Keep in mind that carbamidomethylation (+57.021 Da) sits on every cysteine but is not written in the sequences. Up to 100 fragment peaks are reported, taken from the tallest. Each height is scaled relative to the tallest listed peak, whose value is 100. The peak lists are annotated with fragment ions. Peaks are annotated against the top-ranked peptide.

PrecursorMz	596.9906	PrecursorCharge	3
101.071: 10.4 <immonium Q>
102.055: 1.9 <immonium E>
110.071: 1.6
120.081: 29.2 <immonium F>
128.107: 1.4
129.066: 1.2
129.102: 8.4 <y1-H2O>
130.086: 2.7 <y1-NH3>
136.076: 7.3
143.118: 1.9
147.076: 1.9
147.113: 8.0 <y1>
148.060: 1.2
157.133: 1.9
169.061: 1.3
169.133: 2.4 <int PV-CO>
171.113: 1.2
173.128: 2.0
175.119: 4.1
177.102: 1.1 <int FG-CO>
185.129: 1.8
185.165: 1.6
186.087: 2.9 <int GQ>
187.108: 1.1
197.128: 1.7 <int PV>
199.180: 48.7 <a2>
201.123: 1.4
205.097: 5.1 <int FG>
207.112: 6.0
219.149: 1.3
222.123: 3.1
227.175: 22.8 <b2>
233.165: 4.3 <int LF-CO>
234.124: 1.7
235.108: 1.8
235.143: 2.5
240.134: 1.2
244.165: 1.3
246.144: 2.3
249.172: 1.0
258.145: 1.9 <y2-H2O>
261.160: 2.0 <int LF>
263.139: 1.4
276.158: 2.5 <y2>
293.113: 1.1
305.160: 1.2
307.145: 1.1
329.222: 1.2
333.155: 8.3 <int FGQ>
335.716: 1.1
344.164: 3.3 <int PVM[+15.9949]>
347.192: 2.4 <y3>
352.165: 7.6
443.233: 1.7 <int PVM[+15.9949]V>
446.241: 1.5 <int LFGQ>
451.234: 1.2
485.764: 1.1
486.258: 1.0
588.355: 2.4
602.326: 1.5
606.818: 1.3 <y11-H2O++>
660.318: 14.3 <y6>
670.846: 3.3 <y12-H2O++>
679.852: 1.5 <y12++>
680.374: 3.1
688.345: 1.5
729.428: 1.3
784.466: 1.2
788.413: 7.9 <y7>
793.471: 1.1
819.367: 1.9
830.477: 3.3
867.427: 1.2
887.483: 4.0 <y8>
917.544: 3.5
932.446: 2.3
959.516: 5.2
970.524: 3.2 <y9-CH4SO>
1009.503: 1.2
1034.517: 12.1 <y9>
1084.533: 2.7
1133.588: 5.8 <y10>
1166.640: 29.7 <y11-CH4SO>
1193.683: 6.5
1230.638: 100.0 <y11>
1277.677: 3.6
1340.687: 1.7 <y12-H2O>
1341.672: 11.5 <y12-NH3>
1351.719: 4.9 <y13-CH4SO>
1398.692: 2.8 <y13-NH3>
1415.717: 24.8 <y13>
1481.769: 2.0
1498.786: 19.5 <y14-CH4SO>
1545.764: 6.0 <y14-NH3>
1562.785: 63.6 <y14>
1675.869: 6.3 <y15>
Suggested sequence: LLFGQPVM[+15.9949]VKPSEAEK [99%]
Modifications: oxidation on M8
Molecular formula: C81H133N19O24S
Calculated monoisotopic mass: 1787.9492 Da
Share of listed intensity explained: 81%
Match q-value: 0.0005

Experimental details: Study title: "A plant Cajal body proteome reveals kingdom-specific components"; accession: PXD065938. Organism of origin: Nicotiana benthamiana. Recorded for this sample: material: leaf nuclear fractions and isolated Cajal bodies; extract: fluorescence-activated sorted nuclei and particles, crosslink reversed; method: label-free, Orbitrap Exploris 480, top20 HCD; pooled peak list. Protein cleavage by trypsin. Peaks come from MaxQuant's processed lists, in which most multiply charged fragments are given as 1+.